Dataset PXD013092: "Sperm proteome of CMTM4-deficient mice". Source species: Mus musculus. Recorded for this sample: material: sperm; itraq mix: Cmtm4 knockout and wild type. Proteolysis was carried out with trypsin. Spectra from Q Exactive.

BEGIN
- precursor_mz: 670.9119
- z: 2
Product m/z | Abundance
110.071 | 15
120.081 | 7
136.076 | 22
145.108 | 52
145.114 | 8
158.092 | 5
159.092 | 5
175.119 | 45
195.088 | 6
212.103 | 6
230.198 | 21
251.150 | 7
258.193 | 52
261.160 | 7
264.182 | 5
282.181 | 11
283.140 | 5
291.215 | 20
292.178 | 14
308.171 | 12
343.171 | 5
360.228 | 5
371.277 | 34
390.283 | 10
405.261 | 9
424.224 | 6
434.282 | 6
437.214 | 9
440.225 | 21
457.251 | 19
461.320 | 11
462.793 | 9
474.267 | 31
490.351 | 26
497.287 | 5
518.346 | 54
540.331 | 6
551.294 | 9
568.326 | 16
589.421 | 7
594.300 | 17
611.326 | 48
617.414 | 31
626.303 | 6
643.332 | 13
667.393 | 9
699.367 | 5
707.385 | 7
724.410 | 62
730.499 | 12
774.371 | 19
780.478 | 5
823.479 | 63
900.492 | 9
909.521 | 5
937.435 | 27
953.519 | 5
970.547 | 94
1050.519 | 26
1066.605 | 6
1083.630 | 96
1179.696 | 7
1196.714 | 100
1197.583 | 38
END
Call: [iTRAQ4plex]-LLFVLHGLER - 0.99
Modified residues: an iTRAQ 4-plex tag on the N-terminus
Monoisotopic mass: 1339.8098 Da
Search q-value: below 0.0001
From protein: NLR family member X1 (Nlrx1, Q3TL44)
Precursor neutral mass: 1339.809 Da
Peaks accounted for: imm H = 110.07, imm F = 120.08, intact tag = 145.11, y(1)-NH3+ = 158.09, y(1)+ = 175.12, HG internal = 195.09, a(1)+ = 230.20, LH internal = 251.15, b(1)+ = 258.19, LF internal = 261.16, LHG internal = 308.17, LFV internal = 360.23, b(2)+ = 371.28, b(6)++ = 434.28, HGLE internal = 437.21, b(7)++ = 462.79, y(4)+ = 474.27, a(3)+ = 490.35, FVLH internal = 497.29, b(3)+ = 518.35, a(4)+ = 589.42, y(5)-NH3+ = 594.30, y(5)+ = 611.33, b(4)+ = 617.41, y(6)-NH3+ = 707.39, y(6)+ = 724.41, b(5)+ = 730.50, y(7)+ = 823.48, y(8)-NH3+ = 953.52, y(8)+ = 970.55, y(9)-NH3+ = 1066.61, y(9)+ = 1083.63